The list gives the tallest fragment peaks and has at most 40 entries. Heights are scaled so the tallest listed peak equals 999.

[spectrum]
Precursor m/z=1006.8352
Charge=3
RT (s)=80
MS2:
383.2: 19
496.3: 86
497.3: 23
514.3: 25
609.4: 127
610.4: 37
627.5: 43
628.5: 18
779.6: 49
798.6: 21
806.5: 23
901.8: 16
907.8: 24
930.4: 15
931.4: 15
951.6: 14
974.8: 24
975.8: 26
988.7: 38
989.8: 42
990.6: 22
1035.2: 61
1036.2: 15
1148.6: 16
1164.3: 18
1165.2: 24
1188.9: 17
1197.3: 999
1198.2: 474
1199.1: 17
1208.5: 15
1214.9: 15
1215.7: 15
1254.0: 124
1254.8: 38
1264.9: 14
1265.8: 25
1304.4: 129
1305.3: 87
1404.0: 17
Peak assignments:
y14++: 779.6
y22++: 1197.3
y22+++: 798.6
y23++: 1254.0
y25+++: 907.8
b5-NH3: 496.3
b6-NH3: 609.4
y24++ or y11: 1304.4
b5-NH3 13C: 497.3
b6-NH3 13C: 610.4
Proposed sequence: NIALTIPNLPADEVPVGKDENDNVEVSR (confidence 0.90)
Molecular formula: C129H212N36O47 | Precursor error: -15.5 ppm | Matched intensity: 57% | Cleavages seen: 4 of 27 | Observed mass: 3017.484 Da

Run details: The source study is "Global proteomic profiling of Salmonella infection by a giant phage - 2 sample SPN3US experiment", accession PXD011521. The peptides come from proteins digested with trypsin. These spectra were measured on LTQ Orbitrap Velos. Expect fragment mass errors of up to 0.5 m/z.